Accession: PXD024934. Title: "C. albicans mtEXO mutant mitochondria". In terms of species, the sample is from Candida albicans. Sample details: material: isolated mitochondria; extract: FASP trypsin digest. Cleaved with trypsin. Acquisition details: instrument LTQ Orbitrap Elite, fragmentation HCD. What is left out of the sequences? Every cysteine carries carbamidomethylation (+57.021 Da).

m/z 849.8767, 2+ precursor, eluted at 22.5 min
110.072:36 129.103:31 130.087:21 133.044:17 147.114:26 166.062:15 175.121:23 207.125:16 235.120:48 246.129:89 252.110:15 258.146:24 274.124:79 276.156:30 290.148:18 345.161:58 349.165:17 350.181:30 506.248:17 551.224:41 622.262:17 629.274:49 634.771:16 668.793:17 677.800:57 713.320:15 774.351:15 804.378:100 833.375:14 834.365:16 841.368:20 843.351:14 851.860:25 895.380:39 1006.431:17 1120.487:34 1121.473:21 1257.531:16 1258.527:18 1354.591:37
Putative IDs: {"CLAPHNSDPNSTEEK": 0.99}
Mods: only the fixed ones | Precursor error: +4.3 ppm | Intensity explained: 81% | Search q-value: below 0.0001 | Residues whose order the peaks leave open: C1-L2, S7-D8, P9-S11, T12-E13
Fragment matches: 110.072 -> H immonium, 129.103 -> y1-H2O, 130.087 -> y1-NH3, 133.044 -> a1, 147.114 -> y1, 207.125 -> internal PH-CO, 235.120 -> internal PH, 246.129 -> a2, 252.110 -> internal HN, 258.146 -> y2-H2O, 274.124 -> b2, 276.156 -> y2, 345.161 -> b3, 349.165 -> internal PHN, 506.248 -> y4, 551.224 -> internal PHNSD, 629.274 -> y11++, 668.793 -> y12-H2O++, 677.800 -> y12++, 713.320 -> y13++, 804.378 -> y7, 841.368 -> precursor-NH3++, 895.380 -> b8, 1006.431 -> y9, 1120.487 -> y10, 1257.531 -> y11, 1258.527 -> y11 M+1, 1354.591 -> y12